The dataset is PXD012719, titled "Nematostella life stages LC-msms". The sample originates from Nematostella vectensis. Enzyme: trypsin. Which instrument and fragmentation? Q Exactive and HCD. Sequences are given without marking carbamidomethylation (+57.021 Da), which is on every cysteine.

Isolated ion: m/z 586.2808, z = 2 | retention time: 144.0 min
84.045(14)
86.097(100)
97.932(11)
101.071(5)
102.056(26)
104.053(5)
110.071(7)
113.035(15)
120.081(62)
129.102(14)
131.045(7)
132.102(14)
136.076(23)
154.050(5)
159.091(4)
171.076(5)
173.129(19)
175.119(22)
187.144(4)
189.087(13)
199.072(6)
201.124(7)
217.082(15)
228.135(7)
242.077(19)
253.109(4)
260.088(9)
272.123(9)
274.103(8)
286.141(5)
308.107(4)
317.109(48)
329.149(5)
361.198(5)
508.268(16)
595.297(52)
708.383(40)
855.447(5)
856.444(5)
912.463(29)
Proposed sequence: (+43.01)-SEGFLSFWR
Confidence in the match: very likely, 90%
Mods: carbamylation on the N-terminus | Formula: C55H74N14O15 | Calculated mass: 1170.5458 Da | Bond coverage: 8 of 8 | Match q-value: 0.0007 | Residues the ladder does not order: none
Assigned peaks: y1 175.119 | y2 361.198 | y3 508.268 | y4 595.297 | y5 708.383 | y6 855.447 | b1 131.045 | b2 260.088 | b3 317.109 | b2-H2O 242.077 | internal LS-CO 173.129 | internal LS 201.124 | imm E-H2O 84.045 | imm L/I 86.097 | imm E 102.056 | imm F 120.081 | imm W 159.091 | y6 isotope 856.444